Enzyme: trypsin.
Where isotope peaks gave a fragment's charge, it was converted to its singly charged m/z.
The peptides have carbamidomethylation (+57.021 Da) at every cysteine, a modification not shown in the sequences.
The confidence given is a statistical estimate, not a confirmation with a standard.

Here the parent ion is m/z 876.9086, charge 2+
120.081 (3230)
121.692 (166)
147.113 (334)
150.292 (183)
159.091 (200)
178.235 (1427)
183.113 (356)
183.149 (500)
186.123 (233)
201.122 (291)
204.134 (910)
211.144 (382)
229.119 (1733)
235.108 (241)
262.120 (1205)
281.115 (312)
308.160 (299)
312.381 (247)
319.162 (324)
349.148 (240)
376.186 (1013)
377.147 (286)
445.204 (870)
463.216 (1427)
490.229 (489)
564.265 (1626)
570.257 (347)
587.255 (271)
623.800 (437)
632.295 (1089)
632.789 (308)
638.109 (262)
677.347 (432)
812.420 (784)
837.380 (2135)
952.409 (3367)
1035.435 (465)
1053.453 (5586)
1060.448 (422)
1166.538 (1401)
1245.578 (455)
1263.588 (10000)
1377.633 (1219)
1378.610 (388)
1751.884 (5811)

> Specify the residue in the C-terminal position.
Lysine, i.e. K.

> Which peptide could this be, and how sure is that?
LDFNPLTDCLTGSDGK
Estimated confidence: near certain, 99%

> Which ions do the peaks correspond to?
- 147.113: y1
- 204.134: y2
- 319.162: y3
- 463.216: y5
- 564.265: y6
- 677.347: y7
- 837.380: y8
- 952.409: y9
- 1053.453: y10
- 1166.538: y11
- 1263.588: y12
- 632.295: y12++
- 1377.633: y13
- 229.119: b2
- 376.186: b3
- 490.229: b4
- 186.123: y2-H2O
- 445.204: y5-H2O
- 1035.435: y10-H2O
- 1245.578: y12-H2O
- 570.257: b5-NH3
- 201.122: a2
- 183.149: int(PL-CO)
- 211.144: int(PL)
- 262.120: int(FN)
- 377.147: int(DFN)
- 120.081: immonium F

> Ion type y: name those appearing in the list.
y1, y2, y3, y5, y6, y7, y8, y9, y10, y11, y12 and y13.

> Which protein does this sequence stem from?
Aconitate hydratase, mitochondrial (LOC113494725, A0A7E5VL02, Trichoplusia ni), residues 511 to 526.